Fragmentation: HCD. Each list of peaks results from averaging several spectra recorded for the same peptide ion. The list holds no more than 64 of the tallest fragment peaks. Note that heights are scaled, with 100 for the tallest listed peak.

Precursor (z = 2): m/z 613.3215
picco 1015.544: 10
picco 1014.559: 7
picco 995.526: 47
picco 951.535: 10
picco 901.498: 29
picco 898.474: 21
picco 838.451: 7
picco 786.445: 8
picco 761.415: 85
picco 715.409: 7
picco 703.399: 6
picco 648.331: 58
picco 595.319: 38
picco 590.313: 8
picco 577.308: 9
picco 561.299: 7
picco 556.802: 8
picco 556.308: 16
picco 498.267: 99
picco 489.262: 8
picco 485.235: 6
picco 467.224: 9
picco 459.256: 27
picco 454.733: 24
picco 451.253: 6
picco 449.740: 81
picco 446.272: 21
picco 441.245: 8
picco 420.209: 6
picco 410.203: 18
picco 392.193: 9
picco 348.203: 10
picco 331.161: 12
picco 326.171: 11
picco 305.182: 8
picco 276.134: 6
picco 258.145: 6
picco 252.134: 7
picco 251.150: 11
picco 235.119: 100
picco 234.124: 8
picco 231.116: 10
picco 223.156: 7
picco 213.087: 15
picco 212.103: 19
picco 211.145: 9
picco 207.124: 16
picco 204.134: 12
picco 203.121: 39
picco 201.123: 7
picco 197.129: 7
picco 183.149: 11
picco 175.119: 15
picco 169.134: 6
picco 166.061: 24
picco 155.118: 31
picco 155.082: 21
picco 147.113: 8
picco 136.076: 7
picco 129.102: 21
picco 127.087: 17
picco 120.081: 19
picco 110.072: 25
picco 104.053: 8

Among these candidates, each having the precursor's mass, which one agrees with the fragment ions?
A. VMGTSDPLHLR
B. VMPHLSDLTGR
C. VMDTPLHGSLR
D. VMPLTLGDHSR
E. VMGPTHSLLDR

B - VMPHLSDLTGR. Number of matched b and y ions: 4 for A, 10 for B, 4 for C, 7 for D and 4 for E.

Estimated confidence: confident, 99%
Fragment annotation: 175.119 y1; 446.272 y4; 561.299 y5; 648.331 y6; 761.415 y7; 898.474 y8; 449.740 y8²⁺; 995.526 y9; 498.267 y9²⁺; 231.116 b2; 489.262 y9-H2O²⁺; 203.121 a2; 201.123 internal LS; 207.124 internal PH-CO; 223.156 internal HL-CO; 235.119 internal PH; 251.150 internal HL; 348.203 internal PHL; 104.053 imm. M; 110.072 imm. H